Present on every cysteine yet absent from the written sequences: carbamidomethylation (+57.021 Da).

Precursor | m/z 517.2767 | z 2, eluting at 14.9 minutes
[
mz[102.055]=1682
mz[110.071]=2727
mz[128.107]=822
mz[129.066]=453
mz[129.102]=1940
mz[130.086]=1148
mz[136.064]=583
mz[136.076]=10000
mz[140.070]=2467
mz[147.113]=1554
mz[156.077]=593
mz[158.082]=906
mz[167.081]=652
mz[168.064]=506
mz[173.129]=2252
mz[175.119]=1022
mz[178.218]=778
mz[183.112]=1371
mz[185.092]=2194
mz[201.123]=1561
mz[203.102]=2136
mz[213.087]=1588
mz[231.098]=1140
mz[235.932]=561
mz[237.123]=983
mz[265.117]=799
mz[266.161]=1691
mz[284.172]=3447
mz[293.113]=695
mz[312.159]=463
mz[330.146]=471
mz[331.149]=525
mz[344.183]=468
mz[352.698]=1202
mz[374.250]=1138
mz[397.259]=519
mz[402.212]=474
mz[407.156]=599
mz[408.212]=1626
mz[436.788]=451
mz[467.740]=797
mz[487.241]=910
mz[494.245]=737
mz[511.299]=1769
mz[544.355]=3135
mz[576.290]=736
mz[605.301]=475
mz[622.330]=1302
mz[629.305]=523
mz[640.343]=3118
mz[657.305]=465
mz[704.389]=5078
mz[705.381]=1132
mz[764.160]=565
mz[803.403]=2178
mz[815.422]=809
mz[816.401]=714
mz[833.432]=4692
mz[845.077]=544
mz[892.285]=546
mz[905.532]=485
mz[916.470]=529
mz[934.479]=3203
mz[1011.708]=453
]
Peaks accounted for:
147.113  y1
374.250  y3
544.355  y5
704.389  y6
352.698  y6²⁺
833.432  y7
934.479  y8
467.740  y8²⁺
201.123  b2
816.401  b7
129.102  y1-H2O
130.086  y1-NH3
344.183  y6-NH3²⁺
815.422  y7-H2O
408.212  y7-H2O²⁺
916.470  y8-H2O
183.112  b2-H2O
312.159  b3-H2O
173.129  a2
487.241  int CGIR
102.055  imm. E
Proposed peptide: VTECGIRAK (confident, 99%)
Modified residues: only the fixed ones | Calculated mass: 1032.5386 Da | Share of listed intensity explained: 40% | Bond coverage: 7 of 8 | Precursor neutral mass: 1032.539 Da | Residues the ladder does not order: G5-I6

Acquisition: Sample details: run type: standard. Method used for fragmentation: HCD. Origin: chemical peptide synthesis.